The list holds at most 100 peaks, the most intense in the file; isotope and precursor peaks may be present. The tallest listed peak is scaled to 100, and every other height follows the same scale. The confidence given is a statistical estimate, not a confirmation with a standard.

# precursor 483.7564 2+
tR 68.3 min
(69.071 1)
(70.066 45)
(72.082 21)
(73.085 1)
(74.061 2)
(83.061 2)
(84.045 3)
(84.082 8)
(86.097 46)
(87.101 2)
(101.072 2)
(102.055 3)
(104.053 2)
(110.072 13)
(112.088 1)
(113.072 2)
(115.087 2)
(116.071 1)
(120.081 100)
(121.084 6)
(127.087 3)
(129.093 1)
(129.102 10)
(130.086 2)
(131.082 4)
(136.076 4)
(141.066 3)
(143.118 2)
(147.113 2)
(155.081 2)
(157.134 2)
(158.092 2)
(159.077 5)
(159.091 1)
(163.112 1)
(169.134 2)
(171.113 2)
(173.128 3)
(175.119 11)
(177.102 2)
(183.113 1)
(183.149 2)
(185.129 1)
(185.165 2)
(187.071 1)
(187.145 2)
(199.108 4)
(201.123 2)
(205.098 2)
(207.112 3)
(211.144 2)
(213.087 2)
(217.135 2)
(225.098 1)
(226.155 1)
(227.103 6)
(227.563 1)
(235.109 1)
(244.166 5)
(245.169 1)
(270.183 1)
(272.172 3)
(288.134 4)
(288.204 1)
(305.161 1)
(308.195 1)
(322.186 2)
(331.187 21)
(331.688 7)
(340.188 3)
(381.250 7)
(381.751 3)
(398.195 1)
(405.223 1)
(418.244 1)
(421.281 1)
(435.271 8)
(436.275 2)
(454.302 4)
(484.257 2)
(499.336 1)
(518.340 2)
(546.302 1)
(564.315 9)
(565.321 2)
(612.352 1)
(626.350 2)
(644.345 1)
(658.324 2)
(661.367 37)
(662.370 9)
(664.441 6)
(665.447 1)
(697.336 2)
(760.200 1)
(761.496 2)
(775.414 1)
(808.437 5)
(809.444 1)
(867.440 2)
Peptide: ASFPELFR
Confidence in the match: very high
Also possible: n/a
PTMs: none
Molecular formula: C46H67N11O12
Theoretical neutral mass: 965.4971 Da
Precursor error: +1.2 ppm
Observed mass: 965.498 Da
Order not shown by the fragments: A1-S2
Marked peaks: 70.066 is imm(P), 84.045 is imm(E-H2O), 86.097 is imm(L/I), 87.101 is imm(L/I) 13C, 102.055 is imm(E), 112.088 is imm(R-NH3), 120.081 is imm(F), 121.084 is imm(F) 13C, 131.082 is a2+, 141.066 is b2-H2O+, 158.092 is y1-NH3+, 159.077 is b2+, 175.119 is y1+, 199.108 is internal PE-CO, 207.112 is internal SF-CO, 227.103 is internal PE, 235.109 is internal SF, 288.134 is b3-H2O+, 305.161 is y2-NH3+, 322.186 is y2+, 331.187 is y5++, 331.688 is y5++ 13C, 340.188 is internal PEL, 418.244 is y3-NH3+, 435.271 is y3+, 436.275 is y3+ 13C, 546.302 is y4-H2O+, 564.315 is y4+, 565.321 is y4+ 13C, 644.345 is y5-NH3+, 661.367 is y5+, 662.370 is y5+ 13C, 808.437 is y6+, 809.444 is y6+ 13C

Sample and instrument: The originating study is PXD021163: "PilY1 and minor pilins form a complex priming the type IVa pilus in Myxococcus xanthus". The specimen is from Myxococcus xanthus DK 1622. Cells lysed in 2% SLS at 95 °C, reduced (TCEP), alkylated (iodoacetamide), acetone precipitated, trypsin digested, C18 desalted; nanoLC C18 120 min gradient on Q Exactive Plus, data-dependent MS/MS, label-free quantification (iBAQ). Recorded for this sample: strain: DK1622 derivative. Digestion: trypsin.